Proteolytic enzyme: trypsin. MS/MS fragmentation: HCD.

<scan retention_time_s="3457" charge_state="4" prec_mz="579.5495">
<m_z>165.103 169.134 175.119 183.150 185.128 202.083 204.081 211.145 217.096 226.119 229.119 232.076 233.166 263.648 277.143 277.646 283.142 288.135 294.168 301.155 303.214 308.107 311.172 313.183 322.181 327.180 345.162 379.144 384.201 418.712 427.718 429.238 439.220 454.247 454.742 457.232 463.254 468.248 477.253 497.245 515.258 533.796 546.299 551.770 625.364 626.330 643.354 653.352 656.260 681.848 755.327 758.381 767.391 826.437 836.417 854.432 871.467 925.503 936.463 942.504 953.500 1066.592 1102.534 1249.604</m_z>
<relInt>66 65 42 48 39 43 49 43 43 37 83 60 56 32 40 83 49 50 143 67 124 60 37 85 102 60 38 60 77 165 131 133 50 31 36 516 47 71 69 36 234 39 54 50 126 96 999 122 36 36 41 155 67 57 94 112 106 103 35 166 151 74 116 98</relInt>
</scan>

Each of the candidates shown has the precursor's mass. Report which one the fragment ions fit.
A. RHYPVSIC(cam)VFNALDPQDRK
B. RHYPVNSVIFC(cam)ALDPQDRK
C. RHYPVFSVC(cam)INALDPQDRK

Candidate B.

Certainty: 99%
Marked peaks: 303.214 (y2) | 546.299 (y4) | 643.354 (y5) | 322.181 (y5(2+)) | 758.381 (y6) | 871.467 (y7) | 942.504 (y8) | 1102.534 (y9) | 551.770 (y9(2+)) | 1249.604 (y10) | 681.848 (y11(2+)) | 294.168 (b2) | 457.232 (b3) | 229.119 (b3(2+)) | 277.646 (b4(2+)) | 653.352 (b5) | 327.180 (b5(2+)) | 767.391 (b6) | 384.201 (b6(2+)) | 854.432 (b7) | 427.718 (b7(2+)) | 953.500 (b8) | 477.253 (b8(2+)) | 1066.592 (b9) | 533.796 (b9(2+)) | 626.330 (y5-NH3) | 277.143 (b2-NH3) | 439.220 (b3-H2O) | 836.417 (b7-H2O) | 418.712 (b7-H2O(2+)) | 936.463 (b8-NH3) | 468.248 (b8-H2O(2+)) | 429.238 (a3) | 826.437 (a7) | 925.503 (a8) | 185.128 (int. AL) | 202.083 (int. NS) | 204.081 (int. C(cam)A-CO) | 226.119 (int. PQ) | 232.076 (int. C(cam)A) | 308.107 (int. FC(cam)) | 311.172 (int. PVN) | 345.162 (int. C(cam)AL) | 379.144 (int. FC(cam)A) | 497.245 (int. PQDR)